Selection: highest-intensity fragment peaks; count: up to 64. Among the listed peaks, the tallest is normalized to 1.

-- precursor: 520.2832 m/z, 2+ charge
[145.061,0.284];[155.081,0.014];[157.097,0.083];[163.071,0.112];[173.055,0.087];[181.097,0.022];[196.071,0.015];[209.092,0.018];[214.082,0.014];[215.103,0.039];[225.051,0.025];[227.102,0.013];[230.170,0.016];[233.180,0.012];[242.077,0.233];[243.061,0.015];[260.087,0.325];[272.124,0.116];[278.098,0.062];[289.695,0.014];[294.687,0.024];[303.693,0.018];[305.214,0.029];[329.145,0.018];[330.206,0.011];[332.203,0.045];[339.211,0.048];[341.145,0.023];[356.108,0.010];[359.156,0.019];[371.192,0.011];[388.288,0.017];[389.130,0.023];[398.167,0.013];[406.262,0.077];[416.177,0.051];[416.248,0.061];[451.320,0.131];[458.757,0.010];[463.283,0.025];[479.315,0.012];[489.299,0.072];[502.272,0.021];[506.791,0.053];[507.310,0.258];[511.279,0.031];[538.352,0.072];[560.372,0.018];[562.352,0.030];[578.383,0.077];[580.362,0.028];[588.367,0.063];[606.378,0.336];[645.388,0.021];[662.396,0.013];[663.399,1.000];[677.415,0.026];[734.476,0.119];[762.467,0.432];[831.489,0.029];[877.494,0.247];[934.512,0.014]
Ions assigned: 163.071 = y2, 278.098 = y3, 406.262 = b1, 507.310 = b2, 606.378 = b3, 663.399 = b4, 762.467 = b5, 877.494 = b6, 934.512 = b7, 145.061 = y2-18, 260.087 = y3-18, 359.156 = y4-18, 416.177 = y5-18, 489.299 = b2-18, 588.367 = b3-18, 645.388 = b4-18, 479.315 = a2, 578.383 = a3, 734.476 = a5, 511.279 = precursor-18^2+, 157.097 = int VG, 173.055 = int DG, 215.103 = int VD, 272.124 = int GVD, 329.145 = int GVDG, 371.192 = int VGVD, 305.214 = intact tag
Peptide matches:
#1 [TMTpro]-TTVGVDGS 99%
Modifications: a TMTpro tag on the N-terminus; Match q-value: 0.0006; Source protein: Hexokinase-1 (Hk1, P17710); Precursor neutral mass: 1038.552 Da; Order not shown by the fragments: none

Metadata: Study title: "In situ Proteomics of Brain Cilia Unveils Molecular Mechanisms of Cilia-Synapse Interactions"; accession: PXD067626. The sample derives from Mus musculus. Sample conditions: extract: streptavidin-enriched biotinylated proteins; fraction: fraction 1. Cleavage enzyme: trypsin. How were the ions fragmented? By HCD.